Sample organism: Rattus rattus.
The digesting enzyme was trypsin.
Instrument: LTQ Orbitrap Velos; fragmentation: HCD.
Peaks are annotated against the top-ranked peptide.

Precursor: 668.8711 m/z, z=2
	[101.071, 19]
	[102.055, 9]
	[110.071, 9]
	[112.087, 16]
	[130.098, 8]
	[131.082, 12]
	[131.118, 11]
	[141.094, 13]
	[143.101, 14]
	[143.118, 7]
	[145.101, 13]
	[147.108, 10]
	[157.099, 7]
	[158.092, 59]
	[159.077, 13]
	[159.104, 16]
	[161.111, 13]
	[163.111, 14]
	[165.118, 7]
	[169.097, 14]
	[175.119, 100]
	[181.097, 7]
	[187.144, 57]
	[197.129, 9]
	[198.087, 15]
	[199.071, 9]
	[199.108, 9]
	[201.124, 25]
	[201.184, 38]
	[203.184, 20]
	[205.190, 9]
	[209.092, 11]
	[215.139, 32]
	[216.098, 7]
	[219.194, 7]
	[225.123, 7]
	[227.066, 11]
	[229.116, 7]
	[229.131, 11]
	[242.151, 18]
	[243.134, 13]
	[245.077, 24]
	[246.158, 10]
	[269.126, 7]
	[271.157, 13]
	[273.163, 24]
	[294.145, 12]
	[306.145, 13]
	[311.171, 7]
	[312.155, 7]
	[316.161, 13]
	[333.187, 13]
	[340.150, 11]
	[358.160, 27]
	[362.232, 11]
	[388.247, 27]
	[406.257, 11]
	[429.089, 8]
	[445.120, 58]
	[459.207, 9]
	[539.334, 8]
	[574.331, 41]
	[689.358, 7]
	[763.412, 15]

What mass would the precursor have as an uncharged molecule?
1335.728 Da. Working: subtract the proton mass 1.00728 from the m/z, then multiply by 2.

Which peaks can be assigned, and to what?
101.071 imm Q, 102.055 imm E, 112.087 imm R-17, 158.092 y(1)-17, 175.119 y(1), 229.131 y(2)-17, 246.158 y(2), 316.161 y(3)-17, 333.187 y(3), 340.150 int LED-18, 358.160 int LED, 406.257 b(1), 574.331 y(5), 689.358 y(6), 763.412 b(4)

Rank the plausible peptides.
[+304.2054]-TLEDLQSAR (confidence 0.99)